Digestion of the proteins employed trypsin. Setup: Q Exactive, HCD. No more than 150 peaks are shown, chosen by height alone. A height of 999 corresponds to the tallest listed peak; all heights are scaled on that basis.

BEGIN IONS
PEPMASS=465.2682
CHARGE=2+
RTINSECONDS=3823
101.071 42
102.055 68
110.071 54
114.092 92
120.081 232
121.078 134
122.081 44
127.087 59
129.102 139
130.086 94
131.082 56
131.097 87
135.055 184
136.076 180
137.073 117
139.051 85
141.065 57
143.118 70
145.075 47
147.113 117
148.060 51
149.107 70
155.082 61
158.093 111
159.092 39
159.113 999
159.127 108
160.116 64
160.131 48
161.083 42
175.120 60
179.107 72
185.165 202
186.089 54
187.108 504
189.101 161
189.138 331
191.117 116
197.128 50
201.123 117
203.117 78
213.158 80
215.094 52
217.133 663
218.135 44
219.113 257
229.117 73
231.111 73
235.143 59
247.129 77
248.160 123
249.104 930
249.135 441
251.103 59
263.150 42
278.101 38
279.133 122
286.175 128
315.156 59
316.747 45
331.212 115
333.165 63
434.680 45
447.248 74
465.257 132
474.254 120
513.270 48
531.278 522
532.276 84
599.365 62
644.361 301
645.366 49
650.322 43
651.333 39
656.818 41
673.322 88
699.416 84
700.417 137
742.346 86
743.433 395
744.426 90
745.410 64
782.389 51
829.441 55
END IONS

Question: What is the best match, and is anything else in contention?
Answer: SVVIGPETK
Certainty: almost certain

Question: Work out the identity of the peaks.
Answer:
y1 +K: 147.113
y2 +T: 248.160
y4 +PE: 474.254
y5 +G: 531.278
y6 +I: 644.361
y7 +V: 743.433
b2 +SV: 187.108
b3 +V: 286.175
y1-18: 129.102
y1-17: 130.086
y4-17^2+: 229.117
y5-18: 513.270
a2: 159.113
imm E: 102.055
a2 isotope: 160.116
y5 isotope: 532.276
y6 isotope: 645.366